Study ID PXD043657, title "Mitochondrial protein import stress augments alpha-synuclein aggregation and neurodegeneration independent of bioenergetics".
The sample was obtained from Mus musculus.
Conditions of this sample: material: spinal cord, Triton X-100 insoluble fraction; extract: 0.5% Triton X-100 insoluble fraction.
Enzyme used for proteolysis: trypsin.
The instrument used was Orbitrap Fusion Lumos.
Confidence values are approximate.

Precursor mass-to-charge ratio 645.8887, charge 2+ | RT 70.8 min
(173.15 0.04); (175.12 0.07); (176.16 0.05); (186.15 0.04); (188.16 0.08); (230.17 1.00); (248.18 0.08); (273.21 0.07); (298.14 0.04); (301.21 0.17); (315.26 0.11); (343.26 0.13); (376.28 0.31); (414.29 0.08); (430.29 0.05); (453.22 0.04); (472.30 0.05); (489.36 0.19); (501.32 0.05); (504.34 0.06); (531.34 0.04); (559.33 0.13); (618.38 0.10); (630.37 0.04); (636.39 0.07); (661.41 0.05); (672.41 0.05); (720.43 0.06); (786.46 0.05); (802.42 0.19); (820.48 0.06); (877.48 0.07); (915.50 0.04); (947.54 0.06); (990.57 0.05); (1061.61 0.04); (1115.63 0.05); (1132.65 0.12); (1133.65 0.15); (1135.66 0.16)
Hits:
- (tmt)-ALSEGDLK(tmt), probability 99%
Mods: a TMT 6/10/11-plex tag on the N-terminus and a TMT 6/10/11-plex tag on K8
Formula: C51[13C]8H101N11[15N]2O18
Monoisotopic mass: 1289.7597 Da
Intensity explained: 53%
Protein match: PH and SEC7 domain-containing protein 2 (Psd2, Q6P1I6)
Residues: 560-567
Protein's organism: Mus musculus
Residues the ladder does not order: G5-D6
Fragment assignments: cleaved tag = 230.17, a1 = 273.21, b1 = 301.21, y1 = 376.28, b2 = 414.29, y2 = 489.36, b3 = 501.32, b4 = 630.37, y4 = 661.41, b6 = 802.42, y6 = 877.48, b7 = 915.50, y7 = 990.57
Apparently also in the isolation window: (tmt)-LSELNQK(tmt) (2+), giving b2 = 430.29, y2 = 504.34, b3 = 559.33, y3 = 618.38, b4 = 672.41, b5 = 786.46, y6 = 947.54